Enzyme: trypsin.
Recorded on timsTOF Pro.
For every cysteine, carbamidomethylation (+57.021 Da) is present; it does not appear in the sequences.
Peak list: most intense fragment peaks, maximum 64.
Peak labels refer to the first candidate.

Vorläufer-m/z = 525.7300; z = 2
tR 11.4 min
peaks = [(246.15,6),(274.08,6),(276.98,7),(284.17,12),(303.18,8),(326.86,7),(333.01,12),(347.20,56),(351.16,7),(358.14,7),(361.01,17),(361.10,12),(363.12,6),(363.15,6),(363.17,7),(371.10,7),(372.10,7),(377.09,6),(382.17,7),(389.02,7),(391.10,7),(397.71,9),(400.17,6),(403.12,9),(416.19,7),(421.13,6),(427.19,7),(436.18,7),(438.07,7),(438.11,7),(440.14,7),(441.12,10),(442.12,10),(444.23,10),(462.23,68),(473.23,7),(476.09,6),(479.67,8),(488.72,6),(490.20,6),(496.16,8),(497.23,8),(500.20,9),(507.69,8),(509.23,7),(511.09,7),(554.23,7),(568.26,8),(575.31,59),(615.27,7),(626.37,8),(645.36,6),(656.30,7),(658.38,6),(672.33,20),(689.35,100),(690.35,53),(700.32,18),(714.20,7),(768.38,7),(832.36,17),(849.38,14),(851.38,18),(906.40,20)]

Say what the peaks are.
246.15 y2 +AR, 347.20 y3 +T, 462.23 y4 +D, 575.31 y5 +L, 689.35 y6 +N, 849.38 y7 +C, 906.40 y8 +G, 497.23 y9^2 +S, 672.33 y6-NH3, 832.36 y7-NH3, 416.19 y7-H2O^2, 488.72 y9-NH3^2

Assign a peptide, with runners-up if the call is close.
GSGCNLDTAR (prob. 99%)

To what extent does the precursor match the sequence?
Since the calculated m/z is 525.7353, the error works out to -10.0 ppm.

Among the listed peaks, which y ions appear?
y2, y3, y4, y5, y6, y7, y8 and y9.

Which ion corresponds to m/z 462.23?
That's y4 at m/z 462.23, in other words the last 4 residues (DTAR), charge 1+.

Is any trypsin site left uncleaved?
The peptide contains none.